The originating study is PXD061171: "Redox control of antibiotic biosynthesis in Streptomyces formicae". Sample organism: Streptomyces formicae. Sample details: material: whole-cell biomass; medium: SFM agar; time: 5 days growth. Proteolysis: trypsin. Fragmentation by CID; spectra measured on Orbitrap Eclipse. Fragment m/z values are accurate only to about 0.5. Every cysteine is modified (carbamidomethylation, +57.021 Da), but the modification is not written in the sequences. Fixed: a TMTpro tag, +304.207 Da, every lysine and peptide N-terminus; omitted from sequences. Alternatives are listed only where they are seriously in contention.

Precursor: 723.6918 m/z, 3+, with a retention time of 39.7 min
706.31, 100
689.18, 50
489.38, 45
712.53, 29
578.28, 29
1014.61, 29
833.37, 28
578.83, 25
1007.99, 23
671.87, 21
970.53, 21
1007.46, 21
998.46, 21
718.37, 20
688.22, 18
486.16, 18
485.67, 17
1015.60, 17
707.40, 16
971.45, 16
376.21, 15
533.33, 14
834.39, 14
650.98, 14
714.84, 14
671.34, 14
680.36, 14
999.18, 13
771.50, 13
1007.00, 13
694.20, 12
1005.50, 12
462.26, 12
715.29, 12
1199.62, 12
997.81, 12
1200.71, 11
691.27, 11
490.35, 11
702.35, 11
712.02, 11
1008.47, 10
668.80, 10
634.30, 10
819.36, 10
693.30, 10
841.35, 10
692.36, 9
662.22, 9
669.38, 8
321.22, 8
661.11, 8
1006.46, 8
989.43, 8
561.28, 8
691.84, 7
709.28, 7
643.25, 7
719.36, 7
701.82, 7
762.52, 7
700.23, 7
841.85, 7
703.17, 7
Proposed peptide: ALPGQQDGQHDGQAGTER
Reliability: 99%
Monoisotopic mass: 2168.0531 Da; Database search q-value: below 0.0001; Taxon: Streptomyces formicae; Observed mass: 2168.054 Da; Stretches of unproven order: P3-Q5, Q6-D7, G8-Q9, G12-Q13, G15-R18
Annotated peaks: b1 at 376.21 | y4 at 462.26 | y9++ at 485.67 | b2 at 489.38 | b2 M+1 at 490.35 | y5 at 533.33 | y16+++ at 561.28 | y11++ at 578.28 | b10++ at 668.80 | y7 at 718.37 | y7 M+1 at 719.36 | b5 at 771.50 | y8 at 833.37 | y8 M+1 at 834.39 | y9 at 970.53 | y9 M+1 at 971.45 | b7 at 1014.61 | b7 M+1 at 1015.60 | b9 at 1199.62